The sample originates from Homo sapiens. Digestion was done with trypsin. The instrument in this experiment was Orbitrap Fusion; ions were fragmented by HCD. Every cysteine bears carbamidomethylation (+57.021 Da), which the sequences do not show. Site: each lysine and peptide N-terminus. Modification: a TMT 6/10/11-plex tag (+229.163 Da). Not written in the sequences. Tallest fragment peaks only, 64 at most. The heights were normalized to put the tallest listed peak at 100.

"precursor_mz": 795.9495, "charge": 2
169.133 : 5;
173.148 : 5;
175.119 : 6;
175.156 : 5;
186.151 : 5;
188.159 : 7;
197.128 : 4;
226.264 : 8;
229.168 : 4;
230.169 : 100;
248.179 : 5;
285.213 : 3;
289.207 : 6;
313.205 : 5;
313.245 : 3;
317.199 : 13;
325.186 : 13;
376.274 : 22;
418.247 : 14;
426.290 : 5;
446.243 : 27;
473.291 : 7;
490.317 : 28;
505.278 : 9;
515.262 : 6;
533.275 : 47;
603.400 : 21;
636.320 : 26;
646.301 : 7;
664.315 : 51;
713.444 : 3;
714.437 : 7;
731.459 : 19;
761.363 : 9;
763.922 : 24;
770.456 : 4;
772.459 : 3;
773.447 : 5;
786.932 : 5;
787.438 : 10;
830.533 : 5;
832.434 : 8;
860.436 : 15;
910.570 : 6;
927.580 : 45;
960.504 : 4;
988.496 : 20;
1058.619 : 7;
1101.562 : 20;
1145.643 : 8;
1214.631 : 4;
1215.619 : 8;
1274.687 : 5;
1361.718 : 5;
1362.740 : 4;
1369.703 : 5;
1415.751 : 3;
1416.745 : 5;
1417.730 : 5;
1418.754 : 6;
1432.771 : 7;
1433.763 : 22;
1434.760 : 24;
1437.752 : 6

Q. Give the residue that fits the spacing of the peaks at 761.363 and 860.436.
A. It works out to 99.073, which fits valine (V) (residue mass 99.068).

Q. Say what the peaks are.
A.
- y1, 376.274
- y2, 490.317
- y3, 603.400
- y4, 731.459
- y5, 830.533
- y6, 927.580
- y7, 1058.619
- y8, 1145.643
- y9, 1274.687
- b1, 317.199
- b2, 446.243
- b3, 533.275
- b4, 664.315
- b5, 761.363
- b6, 860.436
- b7, 988.496
- b9, 1215.619
- y2-NH3, 473.291
- y4-H2O, 713.444
- y4-NH3, 714.437
- b3-H2O, 515.262
- b4-H2O, 646.301
- a1, 289.207
- a2, 418.247
- a3, 505.278
- a4, 636.320
- a7, 960.504
- p-NH3^2+, 787.438
- internal PV-CO, 169.133
- internal PV, 197.128
- internal PVQ, 325.186
- whole tag, 230.169

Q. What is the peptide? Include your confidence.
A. SESMPVQLNK
Confidence in the match: 99%

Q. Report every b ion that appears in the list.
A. b1, b2, b3, b4, b5, b6, b7 and b9.

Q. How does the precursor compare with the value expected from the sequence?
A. Computed m/z 795.9499, giving -0.5 ppm error.

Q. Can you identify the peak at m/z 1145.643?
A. The signal at m/z 1145.643 corresponds to y8, namely the last 8 residues (SMPVQLNK), charge 1+.

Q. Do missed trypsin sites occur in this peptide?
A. There are none.